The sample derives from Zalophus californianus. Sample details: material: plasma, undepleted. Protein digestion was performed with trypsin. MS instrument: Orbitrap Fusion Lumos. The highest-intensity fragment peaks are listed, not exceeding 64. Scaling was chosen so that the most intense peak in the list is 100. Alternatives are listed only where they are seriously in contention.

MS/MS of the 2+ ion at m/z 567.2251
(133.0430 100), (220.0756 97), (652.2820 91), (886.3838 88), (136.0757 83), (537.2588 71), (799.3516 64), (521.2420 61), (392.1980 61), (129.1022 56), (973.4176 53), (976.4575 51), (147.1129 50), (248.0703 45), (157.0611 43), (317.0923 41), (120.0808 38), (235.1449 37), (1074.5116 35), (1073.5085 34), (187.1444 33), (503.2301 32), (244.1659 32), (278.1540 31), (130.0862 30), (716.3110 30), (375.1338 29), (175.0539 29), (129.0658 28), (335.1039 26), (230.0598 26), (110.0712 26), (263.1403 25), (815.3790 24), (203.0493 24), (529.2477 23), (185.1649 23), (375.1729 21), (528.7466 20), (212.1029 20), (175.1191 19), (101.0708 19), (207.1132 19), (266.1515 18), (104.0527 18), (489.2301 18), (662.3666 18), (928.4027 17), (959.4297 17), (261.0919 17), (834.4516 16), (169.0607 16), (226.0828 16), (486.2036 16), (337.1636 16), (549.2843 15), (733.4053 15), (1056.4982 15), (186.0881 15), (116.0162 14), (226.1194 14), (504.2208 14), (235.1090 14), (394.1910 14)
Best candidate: C[Carbamidomethyl]SSFMENMK - 99%
Monoisotopic mass: 1132.4351 Da
Precursor mass error: +0.4 ppm
Matched intensity: 52%
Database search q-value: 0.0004
Source protein: Serotransferrin (LOC113916747, A0A6J2CBT6)
Protein positions: 39-47
Taxon: Zalophus californianus
Measured neutral mass: 1132.436 Da
Stretches of unproven order: none
Labelled peaks:
(133.0430 100) "a1", (220.0756 97) "a2", (652.2820 91) "y5", (886.3838 88) "y7", (136.0757 83) "n/a", (537.2588 71) "n/a", (799.3516 64) "y6", (521.2420 61) "y4", (392.1980 61) "y3", (129.1022 56) "y1-H2O", (973.4176 53) "y8", (976.4575 51) "n/a", (147.1129 50) "y1", (248.0703 45) "b2", (157.0611 43) "n/a", (317.0923 41) "b3-H2O", (120.0808 38) "imm. F", (235.1449 37) "n/a", (1074.5116 35) "n/a", (1073.5085 34) "n/a", (187.1444 33) "n/a", (503.2301 32) "y4-H2O", (244.1659 32) "n/a", (278.1540 31) "y2", (130.0862 30) "y1-NH3", (716.3110 30) "n/a", (375.1338 29) "internal-MEN", (175.0539 29) "n/a", (129.0658 28) "n/a", (335.1039 26) "b3", (230.0598 26) "b2-H2O", (110.0712 26) "n/a", (263.1403 25) "n/a", (815.3790 24) "n/a", (203.0493 24) "n/a", (529.2477 23) "n/a", (185.1649 23) "n/a", (375.1729 21) "y3-NH3", (528.7466 20) "n/a", (212.1029 20) "n/a", (175.1191 19) "n/a", (101.0708 19) "n/a", (207.1132 19) "internal-SF-CO", (266.1515 18) "n/a", (104.0527 18) "imm. M", (489.2301 18) "n/a", (662.3666 18) "n/a", (928.4027 17) "n/a", (959.4297 17) "n/a", (261.0919 17) "internal-ME", (834.4516 16) "n/a", (169.0607 16) "n/a", (226.0828 16) "n/a", (486.2036 16) "n/a", (337.1636 16) "n/a", (549.2843 15) "n/a", (733.4053 15) "n/a", (1056.4982 15) "n/a", (186.0881 15) "n/a", (116.0162 14) "n/a", (226.1194 14) "n/a", (504.2208 14) "n/a", (235.1090 14) "internal-SF", (394.1910 14) "n/a"